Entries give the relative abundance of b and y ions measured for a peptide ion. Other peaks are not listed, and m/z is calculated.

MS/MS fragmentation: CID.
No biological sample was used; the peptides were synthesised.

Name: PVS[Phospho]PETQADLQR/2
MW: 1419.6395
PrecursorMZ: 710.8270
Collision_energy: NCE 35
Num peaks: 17
303.178 2 y2
364.127 18 b3
416.262 17 y3
529.267 5 y9++
531.289 9 y4
590.222 5 b5
602.326 11 y5
612.766 8 y10++
662.301 100 y11++
691.270 3 b6
730.384 9 y6
819.328 1 b7
831.432 19 y7
960.474 2 y8
1005.392 6 b9
1057.527 35 y9
1224.526 5 y10

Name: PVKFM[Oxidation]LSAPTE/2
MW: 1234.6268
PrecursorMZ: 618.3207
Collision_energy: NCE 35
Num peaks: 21
197.128 3 b2
249.108 12 y2
310.167 1 b5++
325.223 6 b3
346.161 74 y3
417.198 20 y4
445.744 1 b8++
472.292 5 b4
494.270 4 b9++
504.230 9 y5
544.794 22 b10++
569.794 2 y10++
732.411 33 b6
764.349 3 y7
819.443 26 b7
890.480 100 b8
911.418 8 y8
987.533 4 b9
1039.513 17 y9
1088.581 5 b10
1138.581 2 y10

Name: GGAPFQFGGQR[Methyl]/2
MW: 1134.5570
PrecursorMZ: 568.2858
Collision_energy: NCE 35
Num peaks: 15
189.135 2 y1
374.215 3 y3
430.208 3 b5
431.236 12 y4
475.746 100 y8++
511.264 11 y9++
539.775 8 y10++
558.267 17 b6
578.305 14 y5
705.336 6 b7
706.363 7 y6
762.357 1 b8
853.432 3 y7
947.437 3 b10
950.484 4 y8

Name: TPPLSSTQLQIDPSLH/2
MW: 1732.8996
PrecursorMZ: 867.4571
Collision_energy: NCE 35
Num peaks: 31
269.161 3 y2
296.160 2 b3
356.193 4 y3
409.245 6 b4
453.246 100 y4
496.277 6 b5
568.273 30 y5
576.306 1 y10++
583.309 3 b6
619.822 2 y11++
663.338 4 y12++
681.357 21 y6
684.356 5 b7
719.880 9 y13++
768.407 60 y14++
809.415 28 y7
812.415 15 b8
816.933 25 y15++
922.499 22 y8
925.499 18 b9
1050.558 14 y9
1053.557 14 b10
1151.605 16 y10
1166.642 41 b11
1238.638 20 y11
1281.668 97 b12
1325.670 21 y12
1438.754 4 y13
1465.753 2 b14
1535.806 23 y14
1578.837 12 b15

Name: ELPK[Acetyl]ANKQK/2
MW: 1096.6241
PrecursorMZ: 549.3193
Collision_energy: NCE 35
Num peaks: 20
243.134 4 b2
275.171 3 y2
340.187 12 b3
348.190 3 b6++
379.730 13 y6++
403.266 6 y3
412.237 3 b7++
428.256 100 y7++
476.267 5 b8++
484.798 17 y8++
510.292 4 b4
517.309 43 y4
581.329 2 b5
588.346 2 y5
695.372 2 b6
758.452 10 y6
823.467 3 b7
855.505 25 y7
951.526 12 b8
968.589 10 y8

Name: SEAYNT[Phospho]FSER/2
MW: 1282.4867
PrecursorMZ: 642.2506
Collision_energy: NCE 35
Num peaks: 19
217.082 24 b2
288.119 26 b3
304.162 8 y2
391.194 45 y3
417.163 1 y6++
451.182 12 b4
498.695 13 y7++
534.213 100 y8++
538.262 23 y4
565.225 8 b5
598.735 6 y9++
719.276 16 y5
746.239 1 b6
833.319 47 y6
893.308 3 b7
980.340 2 b8
996.382 35 y7
1067.419 48 y8
1109.382 2 b9

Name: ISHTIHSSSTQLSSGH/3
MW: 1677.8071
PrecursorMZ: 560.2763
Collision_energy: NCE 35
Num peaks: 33
201.123 6 b2
300.130 4 y3
338.182 9 b3
345.190 15 b6++
365.180 8 y7++
387.162 25 y4
388.706 11 b7++
408.696 4 y8++
432.222 17 b8++
439.230 11 b4
452.212 9 y9++
475.738 34 b9++
495.728 11 y10++
500.246 60 y5
526.262 100 b10++
552.314 68 b5
590.291 28 b11++
620.799 4 y12++
628.305 6 y6
646.833 25 b12++
671.323 30 y13++
689.373 8 b6
690.349 9 b13++
729.353 17 y7
739.853 43 y14++
762.376 8 b15++
776.405 4 b7
783.369 30 y15++
816.385 9 y8
863.437 2 b8
903.417 70 y9
950.469 4 b9
990.449 6 y10